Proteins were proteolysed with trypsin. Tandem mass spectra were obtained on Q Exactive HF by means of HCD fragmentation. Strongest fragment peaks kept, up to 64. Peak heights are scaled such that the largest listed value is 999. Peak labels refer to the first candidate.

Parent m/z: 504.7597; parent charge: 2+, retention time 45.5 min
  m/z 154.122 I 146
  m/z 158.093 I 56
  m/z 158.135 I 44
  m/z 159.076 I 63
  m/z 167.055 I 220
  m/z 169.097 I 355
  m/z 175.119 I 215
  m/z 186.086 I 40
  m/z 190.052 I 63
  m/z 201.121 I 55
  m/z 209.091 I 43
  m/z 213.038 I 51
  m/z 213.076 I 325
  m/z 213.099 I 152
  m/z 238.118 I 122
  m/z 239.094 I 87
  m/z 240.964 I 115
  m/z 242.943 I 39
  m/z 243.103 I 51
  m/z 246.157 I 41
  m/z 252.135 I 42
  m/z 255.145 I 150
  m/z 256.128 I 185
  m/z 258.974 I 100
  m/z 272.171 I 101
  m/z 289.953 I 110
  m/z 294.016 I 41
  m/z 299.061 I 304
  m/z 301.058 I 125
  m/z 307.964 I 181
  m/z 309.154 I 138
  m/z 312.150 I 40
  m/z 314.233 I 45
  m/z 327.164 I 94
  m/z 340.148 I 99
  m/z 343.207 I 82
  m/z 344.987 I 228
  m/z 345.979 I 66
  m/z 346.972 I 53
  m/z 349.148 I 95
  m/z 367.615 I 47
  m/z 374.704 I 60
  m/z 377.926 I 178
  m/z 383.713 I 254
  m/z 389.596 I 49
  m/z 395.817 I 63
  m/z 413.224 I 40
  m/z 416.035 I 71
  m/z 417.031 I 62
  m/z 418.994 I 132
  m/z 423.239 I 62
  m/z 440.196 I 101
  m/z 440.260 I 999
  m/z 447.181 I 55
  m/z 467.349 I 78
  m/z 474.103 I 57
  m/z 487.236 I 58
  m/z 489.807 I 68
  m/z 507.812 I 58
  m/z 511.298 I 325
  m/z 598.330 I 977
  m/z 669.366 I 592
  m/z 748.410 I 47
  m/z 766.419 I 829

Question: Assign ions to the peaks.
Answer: 158.093 y1-NH3, 159.076 internal AS, 169.097 internal PA, 175.119 y1, 238.118 internal PAS-H2O, 255.145 y2-NH3, 256.128 internal PAS, 272.171 y2, 312.150 a3, 327.164 internal PASA, 340.148 b3, 343.207 y3, 374.704 y8-H2O^2, 383.713 y8^2, 423.239 y4-NH3, 440.260 y4, 511.298 y5, 598.330 y6, 669.366 y7, 748.410 y8-H2O, 766.419 y8

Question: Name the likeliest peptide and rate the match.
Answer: (ac)-AEPASAPAPR 0.99

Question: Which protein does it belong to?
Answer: Uncharacterized protein (CHLRE_07g343050v5, A8ITR6), residues 2 to 11.